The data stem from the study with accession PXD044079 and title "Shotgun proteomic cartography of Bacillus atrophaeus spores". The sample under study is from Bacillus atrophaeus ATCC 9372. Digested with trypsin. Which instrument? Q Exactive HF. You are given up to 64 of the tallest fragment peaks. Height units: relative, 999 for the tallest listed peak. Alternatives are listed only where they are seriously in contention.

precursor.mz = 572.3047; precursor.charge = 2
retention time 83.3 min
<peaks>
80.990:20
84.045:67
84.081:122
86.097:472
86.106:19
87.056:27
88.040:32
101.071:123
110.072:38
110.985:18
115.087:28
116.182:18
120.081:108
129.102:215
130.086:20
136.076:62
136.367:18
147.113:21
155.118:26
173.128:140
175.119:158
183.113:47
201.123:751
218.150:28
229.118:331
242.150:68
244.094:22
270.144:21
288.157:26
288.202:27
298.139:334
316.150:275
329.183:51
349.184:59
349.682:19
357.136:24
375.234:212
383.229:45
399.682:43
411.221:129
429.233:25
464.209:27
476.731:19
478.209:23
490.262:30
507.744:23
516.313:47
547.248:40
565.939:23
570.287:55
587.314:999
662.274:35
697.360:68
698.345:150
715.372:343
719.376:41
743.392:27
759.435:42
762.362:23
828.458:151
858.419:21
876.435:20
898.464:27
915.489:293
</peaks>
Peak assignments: 84.045 = immonium Q-NH3; 86.097 = immonium L/I; 88.040 = a1; 101.071 = immonium Q; 175.119 = y1; 201.123 = a2; 229.118 = b2; 242.150 = LQ internal; 288.157 = a3; 288.202 = y2; 298.139 = b3-H2O; 316.150 = b3; 329.183 = SLQ internal; 349.184 = y6-H2O²⁺; 375.234 = y3; 411.221 = b4-H2O; 429.233 = b4; 490.262 = y4; 570.287 = y5-NH3; 587.314 = y5; 697.360 = y6-H2O; 698.345 = y6-NH3; 715.372 = y6; 828.458 = y7; 898.464 = y8-NH3; 915.489 = y8
Peptide candidates:
  DLSLQPDSLR [confident, 99%]
Mods: none
Mass error: +1.5 ppm
Explained intensity: 77%
Backbone bonds with an ion: 8 of 9
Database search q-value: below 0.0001
Order taken from the database: D1-L2